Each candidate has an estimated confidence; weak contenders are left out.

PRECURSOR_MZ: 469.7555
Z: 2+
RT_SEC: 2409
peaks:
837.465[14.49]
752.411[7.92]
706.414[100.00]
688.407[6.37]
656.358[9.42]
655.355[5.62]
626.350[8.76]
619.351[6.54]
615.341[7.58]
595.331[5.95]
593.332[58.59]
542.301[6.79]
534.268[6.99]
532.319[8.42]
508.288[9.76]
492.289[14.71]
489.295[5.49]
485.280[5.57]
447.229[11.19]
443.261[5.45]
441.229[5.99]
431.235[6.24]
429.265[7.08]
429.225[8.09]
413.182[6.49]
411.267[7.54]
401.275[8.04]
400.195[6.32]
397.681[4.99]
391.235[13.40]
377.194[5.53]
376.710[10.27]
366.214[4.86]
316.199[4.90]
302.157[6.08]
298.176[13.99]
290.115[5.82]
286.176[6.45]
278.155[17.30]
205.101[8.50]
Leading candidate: TMLTTIMK
Confidence in the match: confident, 99%
PTMs: none
Formula: C40H75N9O12S2
Calculated monoisotopic mass: 937.4977 Da
Explained intensity: 55%
Backbone bonds with an ion: 6 of 7
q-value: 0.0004
Neutral mass: 937.496 Da
Annotated peaks:
* 278.155 = y2
* 391.235 = y3
* 492.289 = y4
* 593.332 = y5
* 706.414 = y6
* 837.465 = y7
* 447.229 = b4
* 688.407 = y6-H2O
* 429.225 = b4-H2O
* 205.101 = a2

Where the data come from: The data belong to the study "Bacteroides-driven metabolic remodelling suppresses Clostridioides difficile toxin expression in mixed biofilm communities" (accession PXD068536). Source species: Phocaeicola dorei CL02T00C15. Conditions of this sample: strain: CL02T00C15; medium: SAB+ broth. Enzyme: trypsin. Analysis was carried out on timsTOF Pro.